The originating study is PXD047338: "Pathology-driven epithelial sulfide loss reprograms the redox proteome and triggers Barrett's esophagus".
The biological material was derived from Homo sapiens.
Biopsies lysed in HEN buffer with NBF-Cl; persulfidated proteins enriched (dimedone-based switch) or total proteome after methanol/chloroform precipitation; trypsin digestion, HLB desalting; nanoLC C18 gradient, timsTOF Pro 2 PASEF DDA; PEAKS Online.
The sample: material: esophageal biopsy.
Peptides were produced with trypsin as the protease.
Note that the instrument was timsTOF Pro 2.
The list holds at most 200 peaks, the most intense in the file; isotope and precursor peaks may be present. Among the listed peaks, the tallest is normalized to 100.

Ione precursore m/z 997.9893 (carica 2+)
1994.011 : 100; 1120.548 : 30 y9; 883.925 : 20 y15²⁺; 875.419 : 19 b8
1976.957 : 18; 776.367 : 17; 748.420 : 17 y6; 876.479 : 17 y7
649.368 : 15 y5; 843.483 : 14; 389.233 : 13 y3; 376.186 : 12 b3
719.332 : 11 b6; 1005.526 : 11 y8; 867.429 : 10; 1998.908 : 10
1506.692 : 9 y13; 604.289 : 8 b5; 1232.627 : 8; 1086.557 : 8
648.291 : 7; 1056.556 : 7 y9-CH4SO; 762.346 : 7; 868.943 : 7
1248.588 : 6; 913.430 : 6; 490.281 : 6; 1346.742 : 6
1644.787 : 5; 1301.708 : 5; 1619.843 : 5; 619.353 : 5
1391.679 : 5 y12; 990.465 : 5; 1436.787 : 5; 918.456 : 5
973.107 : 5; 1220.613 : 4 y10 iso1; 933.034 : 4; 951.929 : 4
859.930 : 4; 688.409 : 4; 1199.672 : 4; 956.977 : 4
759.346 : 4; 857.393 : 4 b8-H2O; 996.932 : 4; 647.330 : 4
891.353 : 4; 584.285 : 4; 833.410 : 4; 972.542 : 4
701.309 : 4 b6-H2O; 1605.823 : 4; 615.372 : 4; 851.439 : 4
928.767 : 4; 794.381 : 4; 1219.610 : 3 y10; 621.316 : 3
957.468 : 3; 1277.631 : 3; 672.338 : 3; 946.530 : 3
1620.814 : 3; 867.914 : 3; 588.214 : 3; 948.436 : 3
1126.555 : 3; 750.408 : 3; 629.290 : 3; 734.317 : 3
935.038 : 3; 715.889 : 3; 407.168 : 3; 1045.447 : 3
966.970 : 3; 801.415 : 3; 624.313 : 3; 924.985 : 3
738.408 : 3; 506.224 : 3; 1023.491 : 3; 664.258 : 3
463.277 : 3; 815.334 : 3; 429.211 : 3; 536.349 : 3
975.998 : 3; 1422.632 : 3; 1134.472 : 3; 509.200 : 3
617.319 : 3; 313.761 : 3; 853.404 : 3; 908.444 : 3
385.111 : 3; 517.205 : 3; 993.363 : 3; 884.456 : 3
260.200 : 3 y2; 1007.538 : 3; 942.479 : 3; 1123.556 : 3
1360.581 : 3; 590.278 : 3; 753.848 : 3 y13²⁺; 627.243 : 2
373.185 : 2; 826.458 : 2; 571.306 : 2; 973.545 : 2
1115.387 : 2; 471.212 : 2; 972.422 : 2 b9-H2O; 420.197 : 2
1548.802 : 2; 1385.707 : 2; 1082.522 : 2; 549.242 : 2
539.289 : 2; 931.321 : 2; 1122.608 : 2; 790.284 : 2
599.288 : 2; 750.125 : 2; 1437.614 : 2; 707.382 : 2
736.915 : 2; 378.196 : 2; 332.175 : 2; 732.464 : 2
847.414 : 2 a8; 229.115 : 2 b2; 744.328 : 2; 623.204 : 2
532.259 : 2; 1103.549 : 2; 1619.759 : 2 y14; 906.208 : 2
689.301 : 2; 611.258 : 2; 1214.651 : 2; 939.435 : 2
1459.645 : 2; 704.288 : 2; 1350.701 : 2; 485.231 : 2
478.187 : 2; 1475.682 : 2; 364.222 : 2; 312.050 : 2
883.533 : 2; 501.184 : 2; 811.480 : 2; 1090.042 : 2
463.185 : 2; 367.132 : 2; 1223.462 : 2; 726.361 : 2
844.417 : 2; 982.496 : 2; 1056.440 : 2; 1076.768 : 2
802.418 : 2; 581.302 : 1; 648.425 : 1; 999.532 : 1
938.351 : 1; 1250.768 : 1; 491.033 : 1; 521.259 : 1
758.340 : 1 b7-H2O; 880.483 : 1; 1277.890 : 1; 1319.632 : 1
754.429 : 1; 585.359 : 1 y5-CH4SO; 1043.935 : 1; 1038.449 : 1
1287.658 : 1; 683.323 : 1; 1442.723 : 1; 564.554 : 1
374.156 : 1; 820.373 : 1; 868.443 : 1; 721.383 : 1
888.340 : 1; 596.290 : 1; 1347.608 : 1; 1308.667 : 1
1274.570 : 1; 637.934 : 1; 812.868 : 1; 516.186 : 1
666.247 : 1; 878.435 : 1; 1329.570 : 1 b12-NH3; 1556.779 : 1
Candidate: DIFLDDGVDEQVLM(+15.99)ELK, 0.99
PTMs: oxidation on M14; Share of listed intensity explained: 27%; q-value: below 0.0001; Protein: Transcription initiation factor IIA subunit 1 (GTF2A1, P52655); Protein positions: 27-43